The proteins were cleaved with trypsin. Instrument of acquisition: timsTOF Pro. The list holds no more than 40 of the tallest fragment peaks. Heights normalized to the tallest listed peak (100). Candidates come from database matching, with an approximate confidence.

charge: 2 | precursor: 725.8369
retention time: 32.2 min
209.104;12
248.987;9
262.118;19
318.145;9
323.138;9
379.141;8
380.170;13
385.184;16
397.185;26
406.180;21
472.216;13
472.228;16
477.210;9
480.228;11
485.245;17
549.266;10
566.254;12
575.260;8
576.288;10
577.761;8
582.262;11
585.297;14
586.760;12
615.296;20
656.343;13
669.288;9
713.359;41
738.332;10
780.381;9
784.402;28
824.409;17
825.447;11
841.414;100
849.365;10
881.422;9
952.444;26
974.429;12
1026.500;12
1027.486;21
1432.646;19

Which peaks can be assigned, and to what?
- y3, 385.184
- y4, 472.216
- y5, 585.297
- y6, 656.343
- y7, 713.359
- y8, 784.402
- y9, 841.414
- y10(2+), 485.245
- y11, 1026.500
- b3, 262.118
- b8, 738.332
- y10-NH3, 952.444
- y12-NH3(2+), 586.760
- b10-NH3, 849.365

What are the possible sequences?
- GFGYGQGAGALSHTQ | confident

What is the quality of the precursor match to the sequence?
Expected m/z 725.8391; deviation -3.1 ppm.

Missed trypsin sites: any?
Count: 0.